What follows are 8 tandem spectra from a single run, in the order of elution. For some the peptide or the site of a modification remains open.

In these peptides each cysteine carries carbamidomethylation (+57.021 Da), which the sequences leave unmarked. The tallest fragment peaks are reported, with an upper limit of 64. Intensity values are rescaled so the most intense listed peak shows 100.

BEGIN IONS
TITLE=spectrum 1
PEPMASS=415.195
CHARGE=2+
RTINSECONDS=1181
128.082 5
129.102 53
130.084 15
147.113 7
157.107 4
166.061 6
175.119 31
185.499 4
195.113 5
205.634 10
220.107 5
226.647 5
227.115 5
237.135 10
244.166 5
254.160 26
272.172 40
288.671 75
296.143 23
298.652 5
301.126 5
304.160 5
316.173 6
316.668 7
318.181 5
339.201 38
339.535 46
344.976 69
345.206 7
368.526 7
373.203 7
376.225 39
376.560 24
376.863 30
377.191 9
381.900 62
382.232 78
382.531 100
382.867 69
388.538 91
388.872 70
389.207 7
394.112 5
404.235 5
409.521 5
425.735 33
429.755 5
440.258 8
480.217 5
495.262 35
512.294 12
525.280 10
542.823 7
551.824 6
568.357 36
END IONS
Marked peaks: nothing assigned
Rank 1: unidentified

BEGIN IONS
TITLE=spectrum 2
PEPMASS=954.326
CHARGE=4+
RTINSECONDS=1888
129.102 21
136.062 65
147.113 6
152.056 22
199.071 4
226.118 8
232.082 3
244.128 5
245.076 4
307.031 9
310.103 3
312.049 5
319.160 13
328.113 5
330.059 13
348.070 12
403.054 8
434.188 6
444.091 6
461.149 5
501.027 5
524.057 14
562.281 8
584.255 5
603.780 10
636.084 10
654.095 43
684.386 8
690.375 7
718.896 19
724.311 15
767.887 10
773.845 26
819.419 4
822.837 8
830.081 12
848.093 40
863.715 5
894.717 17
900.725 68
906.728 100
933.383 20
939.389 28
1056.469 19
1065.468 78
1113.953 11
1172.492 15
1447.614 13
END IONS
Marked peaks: nothing assigned
Rank 1: none found

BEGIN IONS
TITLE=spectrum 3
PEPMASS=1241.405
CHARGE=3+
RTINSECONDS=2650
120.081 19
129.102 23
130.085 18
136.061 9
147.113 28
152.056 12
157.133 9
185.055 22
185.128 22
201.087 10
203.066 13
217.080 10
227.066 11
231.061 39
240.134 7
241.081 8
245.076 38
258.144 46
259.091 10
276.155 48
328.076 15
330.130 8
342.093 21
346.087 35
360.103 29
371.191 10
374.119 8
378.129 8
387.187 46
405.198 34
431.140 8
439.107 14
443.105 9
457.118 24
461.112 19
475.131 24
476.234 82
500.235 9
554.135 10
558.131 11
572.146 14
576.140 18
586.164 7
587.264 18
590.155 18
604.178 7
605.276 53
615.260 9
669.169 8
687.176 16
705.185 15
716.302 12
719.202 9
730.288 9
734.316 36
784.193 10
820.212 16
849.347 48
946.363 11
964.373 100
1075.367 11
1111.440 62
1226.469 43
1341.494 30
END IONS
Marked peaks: nothing assigned
Rank 1: unidentified
Some peaks fit a peptide that may have been co-isolated: LAADEDDDDDDEEDDDEDDDDDDFDDEEAEEK (3+), giving y1+ 147.113, b2+ 185.128, y2+ 276.155, b4+ 371.191, y3+ 405.198, y4+ 476.234, b5+ 500.235, y5+ 605.276, b6+ 615.260, b7+ 730.288, y6+ 734.316, y7+ 849.347, y8+ 964.373, b10+ 1075.367, y9+ 1111.440, y10+ 1226.469, y11+ 1341.494

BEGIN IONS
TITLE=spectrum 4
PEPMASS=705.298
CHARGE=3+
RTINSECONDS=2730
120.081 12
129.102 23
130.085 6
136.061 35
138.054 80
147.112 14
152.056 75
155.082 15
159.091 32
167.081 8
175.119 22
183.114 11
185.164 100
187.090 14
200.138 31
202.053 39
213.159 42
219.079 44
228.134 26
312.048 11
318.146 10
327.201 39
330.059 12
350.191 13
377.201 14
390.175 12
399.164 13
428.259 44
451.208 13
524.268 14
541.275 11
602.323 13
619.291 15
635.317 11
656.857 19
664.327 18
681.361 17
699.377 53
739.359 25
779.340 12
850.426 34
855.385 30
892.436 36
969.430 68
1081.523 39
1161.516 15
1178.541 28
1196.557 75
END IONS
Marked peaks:
  175.119 y1+
  428.259 y4+
  602.323 y6+
  699.377 y7+
  350.191 y7++
  1161.516 y11+
  219.079 b2+
  318.146 b3+
  681.361 y7-H2O+
  155.082 b2-CH4SO+
  855.385 b8-H3PO4+
  120.081 immonium F
Rank 1: AM[+15.9949]VS[+79.9663]PFHSPPST[+79.9663]PSSPGVR - doubtful, 25%; or AM[+15.9949]VSPFHS[+79.9663]PPST[+79.9663]PSSPGVR - doubtful, 15%; or AM[+15.9949]VS[+79.9663]PFHSPPS[+79.9663]TPSSPGVR - doubtful, 15%; or AM[+15.9949]VS[+79.9663]PFHS[+79.9663]PPSTPSSPGVR - doubtful, 15%
Further peaks fit a co-eluting peptide: VINLNDNTFTEK (2+), giving y1+ 147.112, b2+ 213.159, b3+ 327.201, y3+ 377.201, y4+ 524.268, y6+ 739.359

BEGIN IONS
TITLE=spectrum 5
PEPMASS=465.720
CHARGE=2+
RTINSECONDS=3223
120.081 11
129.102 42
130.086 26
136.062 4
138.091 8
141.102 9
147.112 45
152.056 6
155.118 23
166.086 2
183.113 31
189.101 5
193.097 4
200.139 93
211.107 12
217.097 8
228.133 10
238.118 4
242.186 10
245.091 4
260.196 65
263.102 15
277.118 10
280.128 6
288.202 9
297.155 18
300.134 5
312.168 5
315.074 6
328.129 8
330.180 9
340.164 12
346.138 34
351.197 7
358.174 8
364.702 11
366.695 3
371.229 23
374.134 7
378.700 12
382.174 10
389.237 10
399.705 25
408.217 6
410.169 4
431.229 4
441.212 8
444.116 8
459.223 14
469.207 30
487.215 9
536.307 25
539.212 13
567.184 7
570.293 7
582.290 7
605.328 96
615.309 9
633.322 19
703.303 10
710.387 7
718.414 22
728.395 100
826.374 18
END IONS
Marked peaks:
  147.112 y1+
  260.196 y2+
  389.237 y3+
  536.307 y4+
  703.303 y5+
  228.133 b2+
  129.102 y1-H2O+
  130.086 y1-NH3+
  242.186 y2-H2O+
  371.229 y3-H2O+
  605.328 y5-H3PO4+
  718.414 y6-H3PO4+
  211.107 b2-NH3+
  297.155 b3-H3PO4+
  200.139 a2+
  277.118 int. FE
  315.074 int. S[+79.9663]F
  444.116 int. S[+79.9663]FE
  120.081 immonium F
Rank 1: NLS[+79.9663]FEIK - confident, 98%
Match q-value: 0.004
From protein: Tyrosine-protein phosphatase non-receptor type 12 (PTPN12, Q05209)
Taxon: Homo sapiens

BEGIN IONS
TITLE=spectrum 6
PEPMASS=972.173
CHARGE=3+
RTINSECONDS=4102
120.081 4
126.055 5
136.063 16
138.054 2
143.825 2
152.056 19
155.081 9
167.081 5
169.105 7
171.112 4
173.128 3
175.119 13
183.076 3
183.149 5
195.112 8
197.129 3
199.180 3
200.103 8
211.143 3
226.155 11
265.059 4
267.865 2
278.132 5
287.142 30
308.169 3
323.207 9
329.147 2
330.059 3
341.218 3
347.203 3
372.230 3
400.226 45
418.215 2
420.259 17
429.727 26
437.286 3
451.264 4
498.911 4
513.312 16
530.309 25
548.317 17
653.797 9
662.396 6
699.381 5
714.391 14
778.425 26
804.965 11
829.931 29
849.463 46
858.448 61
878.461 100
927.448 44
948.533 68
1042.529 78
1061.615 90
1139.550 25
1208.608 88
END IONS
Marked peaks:
  175.119 y1+
  347.203 y3+
  858.448 y8+
  429.727 y8++
  1042.529 y10+
  653.797 y12++
  927.448 y17++
  287.142 b2+
  400.226 b3+
  513.312 b4+
  778.425 b6+
  849.463 b7+
  948.533 b8+
  1061.615 b9+
  804.965 b14++
  1208.608 y12-H3PO4+
  829.931 y16-H3PO4++
  878.461 y17-H3PO4++
  372.230 a3+
  171.112 int. AV
  183.149 int. LP-CO
  195.112 int. PP
  211.143 int. LP
  226.155 int. PK
  265.059 int. PS[+79.9663]
  308.169 int. HAV
  323.207 int. PPK
  420.259 int. PPPK
  451.264 int. PPKQ
  548.317 int. PPPKQ
Rank 1: [+42.0106]-MILLQHAVLPPPKQPS[+79.9663]PSPPMSVATR - confident, 98%
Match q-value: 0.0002
From protein: Zinc finger matrin-type protein 3 (ZMAT3, Q9HA38)
Taxon: Homo sapiens

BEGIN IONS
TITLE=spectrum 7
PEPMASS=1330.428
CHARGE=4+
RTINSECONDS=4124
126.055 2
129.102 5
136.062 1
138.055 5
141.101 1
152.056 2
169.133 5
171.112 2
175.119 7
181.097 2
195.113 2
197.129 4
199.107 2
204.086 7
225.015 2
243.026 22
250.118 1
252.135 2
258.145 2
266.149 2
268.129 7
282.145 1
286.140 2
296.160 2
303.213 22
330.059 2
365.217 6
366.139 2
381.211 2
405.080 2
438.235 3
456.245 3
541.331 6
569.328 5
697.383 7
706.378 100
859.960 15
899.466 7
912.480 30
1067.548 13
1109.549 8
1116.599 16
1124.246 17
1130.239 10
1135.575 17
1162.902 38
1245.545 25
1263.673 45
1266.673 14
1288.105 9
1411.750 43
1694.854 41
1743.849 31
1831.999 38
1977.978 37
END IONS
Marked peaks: nothing assigned
Rank 1: unidentified

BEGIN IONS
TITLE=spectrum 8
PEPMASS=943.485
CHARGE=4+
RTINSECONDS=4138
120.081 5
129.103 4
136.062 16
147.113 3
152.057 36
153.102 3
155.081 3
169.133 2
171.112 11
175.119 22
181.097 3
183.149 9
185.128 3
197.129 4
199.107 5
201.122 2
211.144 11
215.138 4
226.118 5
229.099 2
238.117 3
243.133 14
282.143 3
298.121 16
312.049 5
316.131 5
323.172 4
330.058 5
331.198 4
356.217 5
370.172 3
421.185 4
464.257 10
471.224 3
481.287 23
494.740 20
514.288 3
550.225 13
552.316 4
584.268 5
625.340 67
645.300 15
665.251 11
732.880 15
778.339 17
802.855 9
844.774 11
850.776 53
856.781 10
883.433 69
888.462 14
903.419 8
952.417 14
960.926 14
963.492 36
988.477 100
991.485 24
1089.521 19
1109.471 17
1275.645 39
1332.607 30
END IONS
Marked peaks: nothing assigned
Rank 1: no reliable match

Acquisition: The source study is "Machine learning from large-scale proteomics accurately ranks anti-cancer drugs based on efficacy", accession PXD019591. The sample originates from Homo sapiens. Proteomic and phosphoproteomic profiling of a panel of AML, esophageal and hepatocellular carcinoma cell lines, each grown in three independent cultures, to train a machine learning model that ranks anti-cancer drugs by efficacy. Runs are basal profiles without drug treatment. Conditions of this sample: material: cancer cell line. Protease: trypsin. The instrument used was Q Exactive Plus.